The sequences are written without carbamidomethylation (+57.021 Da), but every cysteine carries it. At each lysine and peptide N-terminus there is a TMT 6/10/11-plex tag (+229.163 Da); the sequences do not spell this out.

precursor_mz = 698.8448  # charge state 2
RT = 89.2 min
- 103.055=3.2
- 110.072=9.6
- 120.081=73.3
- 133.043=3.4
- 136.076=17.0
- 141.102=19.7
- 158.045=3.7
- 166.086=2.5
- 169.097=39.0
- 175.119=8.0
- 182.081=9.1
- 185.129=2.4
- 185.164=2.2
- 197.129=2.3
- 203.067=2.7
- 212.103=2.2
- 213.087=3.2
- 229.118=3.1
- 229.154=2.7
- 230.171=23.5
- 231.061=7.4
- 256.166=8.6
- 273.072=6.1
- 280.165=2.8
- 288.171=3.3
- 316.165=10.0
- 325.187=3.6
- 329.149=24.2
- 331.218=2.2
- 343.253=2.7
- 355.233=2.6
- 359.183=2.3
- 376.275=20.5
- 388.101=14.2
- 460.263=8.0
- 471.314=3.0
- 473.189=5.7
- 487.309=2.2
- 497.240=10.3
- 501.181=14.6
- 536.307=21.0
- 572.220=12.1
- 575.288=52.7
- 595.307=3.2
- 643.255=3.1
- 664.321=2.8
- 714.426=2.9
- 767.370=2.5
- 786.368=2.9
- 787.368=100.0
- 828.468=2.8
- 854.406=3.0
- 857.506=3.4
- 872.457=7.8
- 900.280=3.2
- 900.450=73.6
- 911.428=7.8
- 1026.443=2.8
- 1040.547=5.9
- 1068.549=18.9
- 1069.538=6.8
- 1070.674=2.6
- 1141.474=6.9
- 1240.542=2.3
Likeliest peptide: TEDPDLPAFY (99%)
Mods: only the fixed ones
Error: -0.8 ppm
Bond coverage: 7 of 9
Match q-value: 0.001
Protein: Pre-mRNA-processing-splicing factor 8 (Prpf8, Q99PV0)
Species: Mus musculus
Neutral mass: 1395.675 Da
Stretches of unproven order: P4-D5, P7-A8
Peak labels: 787.37 b5; 900.45 b6; 120.08 imm. F; 575.29 b3; 169.10 int(PA); 329.15 y2; 230.17 tag ion; 141.10 int(PA-CO); 1068.55 b8; 136.08 imm. Y; 497.24 y4; 316.17 int(PAF); 182.08 y1; 460.26 b2; 872.46 a6; 1040.55 a8; 213.09 int(DP); 229.12 int(DL); 331.22 b1

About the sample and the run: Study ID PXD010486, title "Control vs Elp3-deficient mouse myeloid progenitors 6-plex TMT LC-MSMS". The analysed material came from Mus musculus. Conditions of this sample: material: bone marrow myeloid progenitor cells (Lineage- Sca1- Kit+); genotypes mixed: control (Elp3 floxed) and Elp3-deficient (Elp3 floxed vav-iCre), 3 each. Peptides were produced with trypsin as the protease. Spectra were acquired on Q Exactive.